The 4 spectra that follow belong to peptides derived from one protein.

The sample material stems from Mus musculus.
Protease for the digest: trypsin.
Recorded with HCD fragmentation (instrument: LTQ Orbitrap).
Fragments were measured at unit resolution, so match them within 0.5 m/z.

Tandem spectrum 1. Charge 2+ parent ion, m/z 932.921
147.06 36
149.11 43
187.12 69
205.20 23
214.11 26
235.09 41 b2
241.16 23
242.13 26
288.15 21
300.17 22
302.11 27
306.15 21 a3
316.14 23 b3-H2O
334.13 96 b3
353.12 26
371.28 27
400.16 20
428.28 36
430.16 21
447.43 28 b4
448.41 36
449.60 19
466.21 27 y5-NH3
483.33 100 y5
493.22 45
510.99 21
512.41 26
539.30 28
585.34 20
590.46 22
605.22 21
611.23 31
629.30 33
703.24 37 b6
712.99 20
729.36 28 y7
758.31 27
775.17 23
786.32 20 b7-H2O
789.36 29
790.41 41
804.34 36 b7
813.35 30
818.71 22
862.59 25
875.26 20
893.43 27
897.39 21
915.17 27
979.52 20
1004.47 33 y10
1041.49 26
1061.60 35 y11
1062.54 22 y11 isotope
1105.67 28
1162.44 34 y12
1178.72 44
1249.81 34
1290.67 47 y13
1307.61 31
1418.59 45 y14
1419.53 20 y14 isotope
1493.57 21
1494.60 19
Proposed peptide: M[+15.9949]SVLQQTGGSMMDGPGPR
Chance of being right: 99%

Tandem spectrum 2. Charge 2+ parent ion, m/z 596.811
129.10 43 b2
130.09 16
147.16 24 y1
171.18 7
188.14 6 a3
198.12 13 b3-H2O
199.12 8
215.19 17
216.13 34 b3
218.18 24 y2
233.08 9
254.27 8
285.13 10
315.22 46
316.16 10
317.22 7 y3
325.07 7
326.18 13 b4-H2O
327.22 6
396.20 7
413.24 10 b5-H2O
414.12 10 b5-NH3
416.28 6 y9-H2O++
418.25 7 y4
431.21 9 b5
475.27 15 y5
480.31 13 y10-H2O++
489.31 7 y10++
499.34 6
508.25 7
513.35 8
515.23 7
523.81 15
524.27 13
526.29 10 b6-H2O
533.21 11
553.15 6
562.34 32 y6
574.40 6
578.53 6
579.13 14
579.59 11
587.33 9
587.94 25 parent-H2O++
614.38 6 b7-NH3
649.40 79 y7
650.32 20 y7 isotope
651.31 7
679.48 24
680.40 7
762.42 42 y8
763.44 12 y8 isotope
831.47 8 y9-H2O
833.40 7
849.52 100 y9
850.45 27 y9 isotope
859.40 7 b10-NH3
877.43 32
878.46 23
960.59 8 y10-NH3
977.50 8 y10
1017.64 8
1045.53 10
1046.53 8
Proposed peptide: AGSQSLSSGTVAK
Chance of being right: 99%

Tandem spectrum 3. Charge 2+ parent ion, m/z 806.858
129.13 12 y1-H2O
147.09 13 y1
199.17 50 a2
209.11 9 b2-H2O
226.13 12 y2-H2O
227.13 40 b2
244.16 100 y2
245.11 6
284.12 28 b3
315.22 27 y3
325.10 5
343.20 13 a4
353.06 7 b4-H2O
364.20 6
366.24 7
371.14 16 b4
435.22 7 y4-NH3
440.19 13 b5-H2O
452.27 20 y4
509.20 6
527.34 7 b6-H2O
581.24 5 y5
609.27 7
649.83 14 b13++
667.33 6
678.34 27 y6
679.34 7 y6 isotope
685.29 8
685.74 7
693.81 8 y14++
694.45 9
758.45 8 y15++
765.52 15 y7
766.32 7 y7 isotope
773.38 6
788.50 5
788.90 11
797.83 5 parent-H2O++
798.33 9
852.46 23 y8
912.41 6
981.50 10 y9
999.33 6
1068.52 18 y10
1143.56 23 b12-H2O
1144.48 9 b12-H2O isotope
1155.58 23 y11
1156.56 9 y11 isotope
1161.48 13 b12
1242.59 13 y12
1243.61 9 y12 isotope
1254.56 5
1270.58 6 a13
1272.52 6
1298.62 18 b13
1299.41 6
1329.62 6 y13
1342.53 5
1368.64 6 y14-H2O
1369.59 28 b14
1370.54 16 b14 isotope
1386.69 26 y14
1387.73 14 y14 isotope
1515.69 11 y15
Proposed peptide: PEGSSSSESSPEHAPK
Chance of being right: 99%

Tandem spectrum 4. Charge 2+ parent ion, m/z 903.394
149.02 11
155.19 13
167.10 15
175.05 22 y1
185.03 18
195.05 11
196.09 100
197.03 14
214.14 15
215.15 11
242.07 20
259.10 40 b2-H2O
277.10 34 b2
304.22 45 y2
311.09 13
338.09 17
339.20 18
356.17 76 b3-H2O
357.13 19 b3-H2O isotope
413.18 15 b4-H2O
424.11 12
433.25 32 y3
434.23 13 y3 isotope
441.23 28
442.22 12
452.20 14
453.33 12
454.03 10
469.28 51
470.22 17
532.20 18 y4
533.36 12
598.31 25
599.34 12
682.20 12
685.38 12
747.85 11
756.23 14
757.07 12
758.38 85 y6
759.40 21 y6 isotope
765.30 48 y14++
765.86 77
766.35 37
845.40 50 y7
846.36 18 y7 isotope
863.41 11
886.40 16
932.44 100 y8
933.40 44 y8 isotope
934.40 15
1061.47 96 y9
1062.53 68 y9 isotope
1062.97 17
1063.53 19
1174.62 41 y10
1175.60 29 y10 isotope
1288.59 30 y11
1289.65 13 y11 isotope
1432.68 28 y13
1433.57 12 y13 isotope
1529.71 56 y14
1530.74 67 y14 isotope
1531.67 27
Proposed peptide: EM[+15.9949]PGSNIESSPEVEER
Chance of being right: 99%

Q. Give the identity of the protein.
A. Serine/arginine repetitive matrix protein 2 (Srrm2, Q8BTI8).